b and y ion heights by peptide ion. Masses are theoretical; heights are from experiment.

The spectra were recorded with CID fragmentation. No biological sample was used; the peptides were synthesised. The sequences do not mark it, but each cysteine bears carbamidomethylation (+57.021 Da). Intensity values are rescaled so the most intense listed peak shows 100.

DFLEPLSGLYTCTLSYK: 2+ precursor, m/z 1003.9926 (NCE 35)
310.176:2 "y2"
376.187:12 "b3"
397.208:10 "y3"
505.229:19 "b4"
510.292:2 "y4"
518.244:1 "y8++"
602.282:1 "b5"
603.297:1 "y10++"
611.340:5 "y5"
646.813:1 "y11++"
703.355:1 "y12++"
715.366:7 "b6"
751.882:91 "y13++"
771.371:13 "y6"
802.398:18 "b7"
816.403:15 "y14++"
859.420:5 "b8"
872.418:32 "y7"
946.479:2 "y16++"
972.504:23 "b9"
1035.482:43 "y8"
1135.567:14 "b10"
1148.566:11 "y9"
1205.587:43 "y10"
1236.615:6 "b11"
1292.619:29 "y11"
1396.645:2 "b12"
1405.703:4 "y12"
1497.693:1 "b13"
1502.756:100 "y13"
1610.777:6 "b14"
1631.799:6 "y14"
1697.809:3 "b15"
1744.883:1 "y15"
1860.872:1 "b16"

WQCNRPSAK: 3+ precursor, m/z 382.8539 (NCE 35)
147.113:4 "y1"
201.621:1 "y4++"
218.150:1 "y2"
279.672:2 "y5++"
305.182:1 "y3"
315.145:25 "b2"
336.693:10 "y6++"
373.164:8 "b5++"
402.235:8 "y4"
416.708:100 "y7++"
421.690:1 "b6++"
465.206:1 "b7++"
475.176:2 "b3"
500.725:12 "b8++"
589.219:1 "b4"
672.379:1 "y6"
745.320:1 "b5"
832.409:1 "y7"
960.468:1 "y8"

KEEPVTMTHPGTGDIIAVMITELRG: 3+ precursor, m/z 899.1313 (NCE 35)
258.145:1 "b2"
288.161:2 "y5++"
345.224:11 "y3"
387.187:6 "b3"
408.202:7 "b7++"
410.223:8 "y7++"
474.267:8 "y4"
484.240:4 "b4"
495.276:4 "y9++"
527.255:7 "b9++"
575.315:23 "y5"
583.309:9 "b5"
604.292:5 "b11++"
608.360:4 "y11++"
683.327:13 "b13++"
684.356:8 "b6"
688.399:31 "y6"
694.384:11 "y13++"
740.840:37 "b14++"
773.419:10 "y15++"
797.383:55 "b15++"
815.397:14 "b7"
819.439:61 "y7"
821.945:100 "y16++"
853.925:51 "b16++"
889.443:49 "b17++"
890.475:13 "y17++"
916.444:11 "b8"
918.508:40 "y8"
938.977:25 "b18++"
989.545:59 "y9"
1004.498:32 "b19++"
1006.519:8 "y19++"
1053.503:88 "b9"
1057.043:11 "y20++"
1061.040:18 "b20++"
1102.629:40 "y10"
1106.577:3 "y21++"
1111.563:16 "b21++"
1150.556:2 "b10"
1155.103:86 "y22++"
1207.578:6 "b11"
1215.713:27 "y11"
1219.625:31 "y23++"
1232.627:13 "b23++"
1284.146:49 "y24++"
1308.625:8 "b12"
1310.677:6 "b24++"
1330.740:7 "y12"
1365.647:3 "b13"
1387.761:9 "y13"
1480.674:1 "b14"
1488.809:3 "y14"
1545.830:3 "y15"
1593.758:2 "b15"
1642.883:13 "y16"
1779.942:1 "y17"
1880.990:1 "y18"

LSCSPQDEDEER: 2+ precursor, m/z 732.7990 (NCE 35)
304.162:6 "y2"
361.154:4 "b3"
433.204:5 "y3"
448.186:9 "b4"
460.683:3 "y7++"
509.210:13 "y8++"
545.239:1 "b5"
548.231:15 "y4"
552.726:7 "y9++"
632.741:100 "y10++"
673.297:7 "b6"
676.257:15 "y11++"
677.274:15 "y5"
788.324:8 "b7"
792.301:14 "y6"
917.367:2 "b8"
920.359:3 "y7"
1017.412:89 "y8"
1032.394:2 "b9"
1104.444:37 "y9"
1161.436:5 "b10"
1264.475:9 "y10"
1290.479:3 "b11"
1351.507:1 "y11"

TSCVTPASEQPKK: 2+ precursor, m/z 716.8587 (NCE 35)
275.208:1 "y2"
349.118:6 "b3"
372.261:9 "y3"
394.219:1 "y7++"
448.186:6 "b4"
493.269:1 "y9++"
500.319:4 "y4"
549.234:8 "b5"
622.819:28 "y11++"
629.362:3 "y5"
646.286:1 "b6"
666.335:5 "y12++"
716.394:1 "y6"
717.324:1 "b7"
787.431:3 "y7"
804.356:1 "b8"
884.484:100 "y8"
933.398:3 "b9"
985.531:52 "y9"
1061.457:6 "b10"
1084.600:13 "y10"
1158.510:1 "b11"
1244.630:2 "y11"
1286.604:2 "b12"
1331.662:1 "y12"

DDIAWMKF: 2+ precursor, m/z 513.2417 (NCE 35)
166.086:41 "y1"
231.061:10 "b2"
294.181:18 "y2"
306.154:1 "y4++"
344.145:22 "b3"
398.215:9 "y6++"
415.182:24 "b4"
425.222:22 "y3"
430.702:94 "b7++"
455.728:9 "y7++"
601.262:25 "b5"
611.301:31 "y4"
682.338:49 "y5"
732.302:68 "b6"
795.422:13 "y6"
860.397:100 "b7"
910.449:1 "y7"

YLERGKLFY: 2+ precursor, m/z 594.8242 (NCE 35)
182.081:3 "y1"
277.155:9 "b2"
285.668:1 "y4++"
310.164:1 "b5++"
314.179:3 "y5++"
329.150:26 "y2"
374.211:2 "b6++"
392.229:2 "y6++"
406.197:2 "b3"
430.753:19 "b7++"
442.234:2 "y3"
456.751:3 "y7++"
504.287:100 "b8++"
513.293:23 "y8++"
562.298:6 "b4"
570.329:2 "y4"
619.320:3 "b5"
627.350:2 "y5"
747.415:34 "b6"
783.451:5 "y6"
860.499:40 "b7"
912.494:12 "y7"
1007.567:5 "b8"
1025.578:1 "y8"

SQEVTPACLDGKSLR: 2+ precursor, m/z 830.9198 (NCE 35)
288.203:1 "y2"
345.140:8 "b3"
375.235:3 "y3"
444.209:5 "b4"
474.750:1 "y8++"
503.330:1 "y4"
510.269:3 "y9++"
545.257:7 "b5"
558.795:13 "y10++"
560.352:19 "y5"
609.319:10 "y11++"
642.309:1 "b6"
658.853:12 "y12++"
675.378:6 "y6"
687.322:1 "b13++"
713.346:2 "b7"
723.375:16 "y13++"
787.404:3 "y14++"
788.462:6 "y7"
873.377:2 "b8"
948.493:9 "y8"
986.461:1 "b9"
1019.530:4 "y9"
1101.488:5 "b10"
1116.583:100 "y10"
1158.510:1 "b11"
1217.631:38 "y11"
1286.604:1 "b12"
1316.699:5 "y12"
1373.637:1 "b13"
1445.742:4 "y13"
1486.721:2 "b14"
1573.800:1 "y14"

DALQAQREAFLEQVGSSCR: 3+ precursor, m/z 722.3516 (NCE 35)
255.110:1 "y4++"
300.155:1 "b3"
333.155:1 "y6++"
335.150:3 "y2"
392.209:1 "b7++"
397.185:1 "y7++"
422.182:8 "y3"
428.214:1 "b4"
456.730:1 "b8++"
461.706:1 "y8++"
492.249:2 "b9++"
499.251:1 "b5"
509.214:18 "y4"
518.248:2 "y9++"
566.235:54 "y5"
591.782:3 "y10++"
622.325:10 "b11++"
627.301:1 "y11++"
627.310:1 "b6"
665.304:11 "y6"
686.846:20 "b12++"
691.822:4 "y12++"
750.876:23 "b13++"
769.873:2 "y13++"
783.411:1 "b7"
793.362:7 "y7"
800.410:100 "b14++"
828.921:41 "b15++"
833.902:1 "y14++"
869.420:3 "y15++"
872.437:18 "b16++"
912.453:1 "b8"
915.953:8 "b17++"
922.405:5 "y8"
933.450:1 "y16++"
983.490:5 "b9"
995.968:3 "b18++"
1025.510:1 "y18++"
1035.489:2 "y9"
1130.559:4 "b10"
1182.557:1 "y10"
1243.643:3 "b11"
1253.594:1 "y11"
1372.686:2 "b12"
1382.637:1 "y12"
1500.744:1 "b13"

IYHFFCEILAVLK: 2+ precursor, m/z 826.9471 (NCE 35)
260.197:3 "y2"
277.155:1 "b2"
359.265:3 "y3"
393.260:1 "y7++"
414.214:16 "b3"
430.302:4 "y4"
434.694:1 "b6++"
473.276:1 "y8++"
543.386:5 "y5"
561.282:8 "b4"
647.818:3 "b10++"
656.471:5 "y6"
688.873:100 "y11++"
697.352:3 "b11++"
708.350:9 "b5"
753.894:1 "b12++"
770.405:16 "y12++"
785.513:9 "y7"
868.381:5 "b6"
945.544:24 "y8"
997.424:5 "b7"
1092.612:29 "y9"
1110.508:5 "b8"
1223.592:6 "b9"
1239.681:29 "y10"
1294.629:7 "b10"
1376.740:4 "y11"
1393.697:10 "b11"
1506.781:4 "b12"
1539.803:1 "y12"

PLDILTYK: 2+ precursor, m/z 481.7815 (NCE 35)
147.113:2 "y1"
211.144:15 "b2"
310.176:5 "y2"
326.171:14 "b3"
411.224:14 "y3"
433.255:1 "y7++"
439.255:6 "b4"
524.308:12 "y4"
552.339:4 "b5"
637.392:14 "y5"
653.387:2 "b6"
752.419:100 "y6"
816.450:1 "b7"
865.503:26 "y7"